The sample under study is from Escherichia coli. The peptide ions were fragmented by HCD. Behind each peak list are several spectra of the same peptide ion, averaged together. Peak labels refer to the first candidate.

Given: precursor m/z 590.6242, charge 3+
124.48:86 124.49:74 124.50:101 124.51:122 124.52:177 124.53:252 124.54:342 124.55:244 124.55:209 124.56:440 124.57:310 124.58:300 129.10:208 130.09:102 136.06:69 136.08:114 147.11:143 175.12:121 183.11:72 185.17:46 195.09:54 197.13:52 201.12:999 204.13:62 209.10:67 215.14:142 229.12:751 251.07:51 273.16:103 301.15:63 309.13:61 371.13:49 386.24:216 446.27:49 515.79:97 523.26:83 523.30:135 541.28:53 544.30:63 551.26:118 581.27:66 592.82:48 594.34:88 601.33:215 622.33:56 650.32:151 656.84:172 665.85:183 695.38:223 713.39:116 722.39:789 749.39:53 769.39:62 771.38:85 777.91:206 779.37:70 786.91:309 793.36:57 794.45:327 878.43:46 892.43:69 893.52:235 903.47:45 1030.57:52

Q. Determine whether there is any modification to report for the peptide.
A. Yes, specifically phosphorylation on S14.

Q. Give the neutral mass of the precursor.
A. 1768.851 Da, obtained as 3 × (m/z − 1.00728).

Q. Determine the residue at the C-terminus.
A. K = lysine.

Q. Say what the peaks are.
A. {"y1 +K": 147.11, "y2 +G": 204.13, "y3 +S[Phospho]": 371.13, "y7": 793.36, "y8 +V": 892.43, "y14^2": 771.38, "b2 +VE": 229.12, "b7": 779.37, "b8 +V": 878.43, "y1-18": 129.10, "y1-17": 130.09, "y3-98": 273.16, "y4-98": 386.24, "y5-98": 523.30, "y6-98": 594.34, "y7-98": 695.38, "y8-98": 794.45, "y9-98": 893.52, "y10-98": 1030.57, "y10-98^2": 515.79, "y11-98^2": 544.30, "y12-98^2": 601.33, "y13-98^2": 665.85, "y14-98^2": 722.39, "y15-98^2": 786.91, "a2": 201.12, "int(GH)": 195.09, "int(AH)": 209.10, "int(NGH)": 309.13}

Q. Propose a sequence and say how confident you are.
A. VELENGHVVTAHIS[Phospho]GK 99%

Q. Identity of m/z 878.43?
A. Identity of m/z 878.43: b8 - the first 8 residues (VELENGHV), charge 1+.

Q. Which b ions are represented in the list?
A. b2, b7 and b8.